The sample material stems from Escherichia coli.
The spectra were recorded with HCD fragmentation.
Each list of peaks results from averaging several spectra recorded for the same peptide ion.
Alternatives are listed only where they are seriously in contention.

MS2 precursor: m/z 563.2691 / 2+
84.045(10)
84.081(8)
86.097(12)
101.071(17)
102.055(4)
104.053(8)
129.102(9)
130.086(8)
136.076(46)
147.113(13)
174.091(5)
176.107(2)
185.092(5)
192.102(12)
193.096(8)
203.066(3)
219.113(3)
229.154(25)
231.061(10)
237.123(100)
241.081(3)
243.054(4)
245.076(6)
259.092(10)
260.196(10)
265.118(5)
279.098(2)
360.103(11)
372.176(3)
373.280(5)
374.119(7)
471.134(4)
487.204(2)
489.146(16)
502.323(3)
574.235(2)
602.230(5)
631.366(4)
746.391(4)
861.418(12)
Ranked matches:
1) TYDDED(+14.02)LLK, 0.95
Mods: methylation on D6
Theoretical neutral mass: 1124.5237 Da
Explained intensity: 77%
Bond coverage: 7 of 8
Order not shown by the fragments: T1-Y2
Fragment matches: immonium E-H2O (84.045); immonium K-NH3 (84.081); immonium L/I (86.097); immonium E (102.055); y1-H2O (129.102); y1-NH3 (130.086); immonium Y (136.076); y1 (147.113); int. DD-CO (203.066); int. DD (231.061); a2 (237.123); int. ED(+14.02)-H2O (241.081); int. DE (245.076); int. ED(+14.02) (259.092); y2 (260.196); b2 (265.118); int. YD (279.098); int. DDE (360.103); int. ED(+14.02)L (372.176); y3 (373.280); int. DED(+14.02) (374.119); int. DED(+14.02)L (487.204); int. DDED(+14.02) (489.146); y4 (502.323); y5 (631.366); y6 (746.391); y7 (861.418)